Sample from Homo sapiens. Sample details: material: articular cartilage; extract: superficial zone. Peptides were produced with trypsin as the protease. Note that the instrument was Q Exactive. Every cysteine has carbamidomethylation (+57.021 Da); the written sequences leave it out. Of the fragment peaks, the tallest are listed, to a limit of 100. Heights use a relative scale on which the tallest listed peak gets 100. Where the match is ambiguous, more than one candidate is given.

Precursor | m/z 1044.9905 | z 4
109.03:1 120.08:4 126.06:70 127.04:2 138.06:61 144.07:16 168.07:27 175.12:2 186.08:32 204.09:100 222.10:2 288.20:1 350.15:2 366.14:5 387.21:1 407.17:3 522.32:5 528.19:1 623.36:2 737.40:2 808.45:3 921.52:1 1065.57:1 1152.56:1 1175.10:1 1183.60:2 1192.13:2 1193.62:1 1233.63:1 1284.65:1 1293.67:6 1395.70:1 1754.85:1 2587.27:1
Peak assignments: 175.12 y1+ +R | 288.20 y2+ +L | 522.32 y4+ +PH | 623.36 y5+ +T | 737.40 y6+ +N | 808.45 y7+ +A | 921.52 y8+ +L | 1065.57 y10+ +GS | 138.06 ox HexNAc fragment | 144.07 ox HexNAc fragment | 168.07 ox HexNAc-2H2O | 186.08 ox HexNAc-H2O | 204.09 ox HexNAc | 366.14 ox HexHexNAc | 528.19 ox Hex2HexNAc | 1192.13 Y0++ | 1293.67 Y1++ | 120.08 imm. F
Candidate sequences:
1. LGLSFNSISAVDNGSLANTPHLR, glycosylated (about 1794 Da of glycan, composition uncertain): 0.90